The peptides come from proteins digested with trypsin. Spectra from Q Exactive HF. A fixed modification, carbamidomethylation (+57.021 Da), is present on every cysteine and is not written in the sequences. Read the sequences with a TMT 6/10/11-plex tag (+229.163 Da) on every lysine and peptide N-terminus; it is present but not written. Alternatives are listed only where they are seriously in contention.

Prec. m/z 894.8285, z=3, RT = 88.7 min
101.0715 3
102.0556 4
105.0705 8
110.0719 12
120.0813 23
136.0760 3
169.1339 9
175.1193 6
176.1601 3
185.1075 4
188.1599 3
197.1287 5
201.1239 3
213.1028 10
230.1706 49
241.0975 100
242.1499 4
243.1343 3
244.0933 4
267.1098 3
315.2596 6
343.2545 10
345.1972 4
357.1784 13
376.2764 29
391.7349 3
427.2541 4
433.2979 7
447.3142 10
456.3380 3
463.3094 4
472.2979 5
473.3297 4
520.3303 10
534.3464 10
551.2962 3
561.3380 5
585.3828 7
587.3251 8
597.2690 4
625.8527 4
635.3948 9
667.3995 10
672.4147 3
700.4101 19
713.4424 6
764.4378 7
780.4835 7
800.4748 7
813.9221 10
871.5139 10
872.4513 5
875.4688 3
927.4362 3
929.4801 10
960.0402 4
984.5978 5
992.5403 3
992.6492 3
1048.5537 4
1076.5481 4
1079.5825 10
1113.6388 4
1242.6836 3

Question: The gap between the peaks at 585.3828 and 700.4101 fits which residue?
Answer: The interval measures 115.0273 and matches aspartate (D), residue mass 115.0269.

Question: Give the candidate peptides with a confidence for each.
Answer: ILEDM(+15.99)RPVDNFDLVLFGSK (very high)

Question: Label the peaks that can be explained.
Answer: y1 (376.2764), y2 (463.3094), y3 (520.3303), y4 (667.3995), y5 (780.4835), b1 (343.2545), b2 (456.3380), b3 (585.3828), b4 (700.4101), a1 (315.2596), a4 (672.4147), E immonium (102.0556), F immonium (120.0813), tag ion (230.1706)
Probably mixed in: DIEIGDGFLPVCSLGPGQVGHLNLGQDVSSLR/4 at m/z 895.47, with y1 (175.1193), y5 (561.3380), b3 (587.3251), b7 (929.4801), b8 (1076.5481)